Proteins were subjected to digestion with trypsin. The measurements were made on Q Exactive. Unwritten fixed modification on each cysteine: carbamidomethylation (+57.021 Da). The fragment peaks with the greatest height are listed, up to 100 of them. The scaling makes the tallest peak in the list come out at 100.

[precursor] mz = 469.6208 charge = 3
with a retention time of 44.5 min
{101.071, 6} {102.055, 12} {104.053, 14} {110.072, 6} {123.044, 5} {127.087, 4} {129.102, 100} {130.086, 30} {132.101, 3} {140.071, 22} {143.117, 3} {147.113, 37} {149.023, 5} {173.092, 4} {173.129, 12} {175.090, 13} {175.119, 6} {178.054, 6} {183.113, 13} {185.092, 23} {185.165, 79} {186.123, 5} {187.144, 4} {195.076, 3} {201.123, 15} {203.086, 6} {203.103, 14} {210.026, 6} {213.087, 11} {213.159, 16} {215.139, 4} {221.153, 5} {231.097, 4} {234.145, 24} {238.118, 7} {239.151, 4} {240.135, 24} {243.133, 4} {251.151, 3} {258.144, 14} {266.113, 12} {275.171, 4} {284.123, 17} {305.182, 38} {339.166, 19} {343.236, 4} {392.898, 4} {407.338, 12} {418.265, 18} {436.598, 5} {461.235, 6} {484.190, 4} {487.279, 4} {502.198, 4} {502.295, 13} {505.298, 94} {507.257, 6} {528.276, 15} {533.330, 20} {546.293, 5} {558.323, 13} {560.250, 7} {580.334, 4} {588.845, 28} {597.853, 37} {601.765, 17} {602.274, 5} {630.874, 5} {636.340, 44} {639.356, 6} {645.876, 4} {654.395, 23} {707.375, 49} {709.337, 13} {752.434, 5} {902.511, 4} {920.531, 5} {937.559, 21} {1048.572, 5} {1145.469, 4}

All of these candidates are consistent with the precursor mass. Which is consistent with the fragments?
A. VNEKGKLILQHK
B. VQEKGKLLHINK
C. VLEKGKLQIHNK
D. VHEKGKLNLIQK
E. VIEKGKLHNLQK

Best fit: E

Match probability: 99%
Peak identities: y1 147.113; y2 275.171; y4 502.295; y5 639.356; y6 752.434; y8 937.559; y9 2+ 533.330; y10 2+ 597.853; y11 2+ 654.395; y11 3+ 436.598; b2 213.159; b11 2+ 630.874; y1-H2O 129.102; y1-NH3 130.086; y2-NH3 258.144; y8-NH3 920.531; y10-H2O 2+ 588.845; y11-NH3 2+ 645.876; a2 185.165; imm. Q 101.071; imm. E 102.055; imm. H 110.072